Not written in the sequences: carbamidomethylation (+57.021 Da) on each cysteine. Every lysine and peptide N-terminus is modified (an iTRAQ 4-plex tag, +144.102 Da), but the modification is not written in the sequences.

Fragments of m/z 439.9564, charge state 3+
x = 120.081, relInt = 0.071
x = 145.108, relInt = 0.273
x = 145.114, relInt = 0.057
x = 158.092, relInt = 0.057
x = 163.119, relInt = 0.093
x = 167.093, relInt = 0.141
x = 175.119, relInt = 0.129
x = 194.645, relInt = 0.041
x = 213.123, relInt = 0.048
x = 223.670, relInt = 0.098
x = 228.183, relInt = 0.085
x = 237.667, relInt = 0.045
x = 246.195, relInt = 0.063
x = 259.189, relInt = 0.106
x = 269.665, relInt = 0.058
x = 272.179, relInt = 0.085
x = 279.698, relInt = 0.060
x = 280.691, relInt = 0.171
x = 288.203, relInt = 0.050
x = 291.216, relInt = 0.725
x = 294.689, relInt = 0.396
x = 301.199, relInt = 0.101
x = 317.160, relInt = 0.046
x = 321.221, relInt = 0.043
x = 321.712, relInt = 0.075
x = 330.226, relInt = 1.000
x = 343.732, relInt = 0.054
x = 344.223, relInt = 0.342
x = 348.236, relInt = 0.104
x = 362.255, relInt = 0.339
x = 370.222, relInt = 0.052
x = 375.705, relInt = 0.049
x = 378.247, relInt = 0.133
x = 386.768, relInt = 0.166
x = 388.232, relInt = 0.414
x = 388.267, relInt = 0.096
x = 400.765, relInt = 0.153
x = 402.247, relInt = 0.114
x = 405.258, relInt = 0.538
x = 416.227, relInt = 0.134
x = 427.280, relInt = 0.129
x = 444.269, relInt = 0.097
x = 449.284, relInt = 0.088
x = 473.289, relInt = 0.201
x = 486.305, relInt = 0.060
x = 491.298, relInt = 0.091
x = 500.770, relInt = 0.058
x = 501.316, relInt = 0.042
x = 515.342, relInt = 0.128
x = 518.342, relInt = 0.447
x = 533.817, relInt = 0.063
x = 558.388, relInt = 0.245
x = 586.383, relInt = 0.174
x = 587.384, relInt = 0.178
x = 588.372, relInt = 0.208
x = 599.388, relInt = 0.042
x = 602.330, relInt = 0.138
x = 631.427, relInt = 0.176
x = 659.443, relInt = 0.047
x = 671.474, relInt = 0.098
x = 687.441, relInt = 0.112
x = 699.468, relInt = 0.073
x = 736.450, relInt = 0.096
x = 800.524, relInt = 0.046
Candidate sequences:
1. GKNVLINK	0.99
PTMs: only the fixed ones
Share of listed intensity explained: 40%
Backbone bonds with an ion: 6 of 7
Protein match: Calreticulin (CALR, P27797)
Protein positions: 152-159
Measured neutral mass: 1316.847 Da
Fragment matches: y1 (291.22), y2 (405.26), y3 (518.34), y2-NH3 (388.23), b3 2+ (294.69), b4 2+ (344.22), tag ion (145.11), b3 (588.37), y4 (631.43), b5 2+ (400.77), b4 (687.44), a4 (659.44), b5 (800.52), b2 2+ (237.67), y3-NH3 (501.32)

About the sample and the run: The origin of the sample is Homo sapiens. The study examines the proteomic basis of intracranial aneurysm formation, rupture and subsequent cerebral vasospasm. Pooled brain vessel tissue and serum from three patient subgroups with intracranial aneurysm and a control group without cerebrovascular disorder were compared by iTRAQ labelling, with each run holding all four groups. Recorded for this sample: material: brain vessel tissue; groups in itraq mix: control and three intracranial aneurysm subgroups (pooled). Digestion enzyme: trypsin. Fragmentation by HCD; spectra measured on LTQ Orbitrap.